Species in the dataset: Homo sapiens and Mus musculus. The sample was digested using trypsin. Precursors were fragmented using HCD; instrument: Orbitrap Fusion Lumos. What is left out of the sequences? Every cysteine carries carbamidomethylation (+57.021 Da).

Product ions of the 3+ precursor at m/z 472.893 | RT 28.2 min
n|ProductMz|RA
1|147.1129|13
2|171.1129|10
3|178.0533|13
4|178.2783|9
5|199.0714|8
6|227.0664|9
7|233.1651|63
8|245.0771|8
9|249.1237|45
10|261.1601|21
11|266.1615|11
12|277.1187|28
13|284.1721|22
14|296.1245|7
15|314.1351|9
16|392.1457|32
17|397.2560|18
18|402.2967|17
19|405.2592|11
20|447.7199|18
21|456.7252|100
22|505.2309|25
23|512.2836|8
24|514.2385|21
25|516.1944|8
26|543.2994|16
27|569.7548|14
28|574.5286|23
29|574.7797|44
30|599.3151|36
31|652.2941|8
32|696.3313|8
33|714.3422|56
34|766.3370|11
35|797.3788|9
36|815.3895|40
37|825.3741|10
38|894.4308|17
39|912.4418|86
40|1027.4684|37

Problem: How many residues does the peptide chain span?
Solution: Peptide length = 12 residues.

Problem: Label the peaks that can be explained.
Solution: y1 +K (147.1129), y2 +H (284.1721), y3 +L (397.2560), y4 +D (512.2836), y5 +S (599.3151), y6 +D (714.3422), y7 +T (815.3895), y8 +P (912.4418), y8++ (456.7252), y9 +D (1027.4684), y9++ (514.2385), y11++ +FE (652.2941), b2 +IF (261.1601), b4 +ED (505.2309), y2-H2O (266.1615), y6-H2O (696.3313), y7-H2O (797.3788), y8-H2O (894.4308), y8-H2O++ (447.7199), y10-H2O++ (569.7548), a2 (233.1651), ED-H2O internal (227.0664), ED internal (245.0771), FE-CO internal (249.1237), FE internal (277.1187), DPT-H2O internal (296.1245), DPT internal (314.1351), FED internal (392.1457), PTDSD internal (516.1944)

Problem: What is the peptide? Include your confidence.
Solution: {"IFEDPTDSDLHK": 0.99}

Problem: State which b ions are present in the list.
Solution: b2 and b4.

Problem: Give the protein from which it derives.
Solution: Ras GTPase-activating protein nGAP (RASAL2, Q9UJF2, Homo sapiens), residues 649 to 660.